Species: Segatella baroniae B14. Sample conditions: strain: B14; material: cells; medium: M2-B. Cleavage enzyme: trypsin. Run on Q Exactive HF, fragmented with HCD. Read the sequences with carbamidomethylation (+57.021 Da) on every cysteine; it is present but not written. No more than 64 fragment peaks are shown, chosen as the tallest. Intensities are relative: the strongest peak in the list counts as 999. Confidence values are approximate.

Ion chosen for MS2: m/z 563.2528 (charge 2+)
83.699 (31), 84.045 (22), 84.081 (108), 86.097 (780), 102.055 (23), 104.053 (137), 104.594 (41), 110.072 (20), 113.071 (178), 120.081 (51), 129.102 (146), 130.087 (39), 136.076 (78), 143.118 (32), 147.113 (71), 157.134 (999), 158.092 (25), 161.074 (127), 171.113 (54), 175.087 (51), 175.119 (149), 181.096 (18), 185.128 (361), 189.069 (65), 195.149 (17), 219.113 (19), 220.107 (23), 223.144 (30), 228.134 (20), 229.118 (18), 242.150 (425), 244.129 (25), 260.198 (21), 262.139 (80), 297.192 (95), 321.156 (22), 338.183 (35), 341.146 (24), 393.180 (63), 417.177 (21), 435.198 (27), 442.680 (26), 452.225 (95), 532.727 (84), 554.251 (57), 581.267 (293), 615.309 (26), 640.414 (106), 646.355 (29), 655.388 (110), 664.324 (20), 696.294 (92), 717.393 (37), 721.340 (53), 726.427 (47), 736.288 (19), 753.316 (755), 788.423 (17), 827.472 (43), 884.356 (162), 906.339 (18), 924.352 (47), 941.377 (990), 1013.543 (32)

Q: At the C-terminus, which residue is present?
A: The residue is arginine (R).

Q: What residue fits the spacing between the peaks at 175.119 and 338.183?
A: Observed 163.064, residue mass 163.063, matched to tyrosine (Y).

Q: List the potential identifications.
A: ALGMGDENYR
Probability: 99%

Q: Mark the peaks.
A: 157.134 [a_2] | 941.377 [y_8] | 86.097 [L/I immonium] | 753.316 [y_6] | 242.150 [b_3] | 185.128 [b_2] | 581.267 [y_4] | 884.356 [y_7] | 175.119 [y_1] | 104.053 [M immonium] | 161.074 [int(GM-CO)] | 452.225 [y_3] | 696.294 [y_5] | 136.076 [Y immonium] | 189.069 [int(GM)] | 554.251 [parent-H2O++] | 171.113 [int(LG)] | 924.352 [y_8-NH3] | 338.183 [y_2] | 143.118 [int(LG-CO)] | 435.198 [y_3-NH3] | 442.680 [y_7++] | 158.092 [y_1-NH3] | 102.055 [E immonium] | 321.156 [y_2-NH3] | 84.045 [E-H2O immonium] | 736.288 [y_6-NH3]

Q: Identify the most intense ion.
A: The ion at m/z 157.134 is a_2, corresponding to the first 2 residues (AL), charge 1+, minus CO.

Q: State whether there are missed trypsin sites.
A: No, none.